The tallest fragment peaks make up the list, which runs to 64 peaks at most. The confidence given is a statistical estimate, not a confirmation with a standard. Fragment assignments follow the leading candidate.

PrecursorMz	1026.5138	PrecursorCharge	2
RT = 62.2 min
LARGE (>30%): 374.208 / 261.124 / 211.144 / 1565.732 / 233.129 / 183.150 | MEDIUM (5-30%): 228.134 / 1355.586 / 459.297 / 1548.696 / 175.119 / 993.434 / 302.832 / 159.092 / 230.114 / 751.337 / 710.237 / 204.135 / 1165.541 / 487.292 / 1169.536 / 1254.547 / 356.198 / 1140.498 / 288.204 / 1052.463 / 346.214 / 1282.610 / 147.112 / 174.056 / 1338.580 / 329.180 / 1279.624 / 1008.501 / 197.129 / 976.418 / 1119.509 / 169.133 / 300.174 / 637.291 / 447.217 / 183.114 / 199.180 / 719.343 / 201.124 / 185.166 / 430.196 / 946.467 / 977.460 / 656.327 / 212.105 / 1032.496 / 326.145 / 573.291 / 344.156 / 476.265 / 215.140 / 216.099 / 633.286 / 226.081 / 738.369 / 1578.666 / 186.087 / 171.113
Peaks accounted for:
147.112,y1+
204.135,y2+
447.217,y4+
637.291,y5+
751.337,y6+
993.434,y8+
1140.498,y9+
1254.547,y10+
1355.586,y11+
1565.732,y13+
211.144,b2+
374.208,b3+
487.292,b4+
430.196,y4-NH3+
976.418,y8-NH3+
1338.580,y11-NH3+
1548.696,y13-NH3+
356.198,b3-H2O+
183.150,a2+
346.214,a3+
459.297,a4+
197.129,int. IT-H2O
215.140,int. IT
216.099,int. TN
233.129,int. PY-CO
261.124,int. PY
329.180,int. ITN
159.092,imm(W)
Best match: IPYLPITNFNQNW[Trp->Kynurenin]QDGK - 90%
Modifications: oxidation to kynurenine on W13
Molecular formula: C94H138N24O28
Precursor mass error: +0.9 ppm
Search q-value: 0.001
Protein match: Filamin-B (FLNB, O75369)
Location: 153-169
Protein's organism: Homo sapiens
Precursor neutral mass: 2051.013 Da
Stretches of unproven order: I1-P2, P5-I6, N10-Q11, Q14-D15

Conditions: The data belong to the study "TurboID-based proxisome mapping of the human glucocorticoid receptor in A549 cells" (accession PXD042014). The biological material was derived from Homo sapiens. Conditions of this sample: strain: A549; material: cells; extract: streptavidin pull-down of biotinylated proteins. The protease used was trypsin. Instrument and fragmentation method: Q Exactive HF, HCD.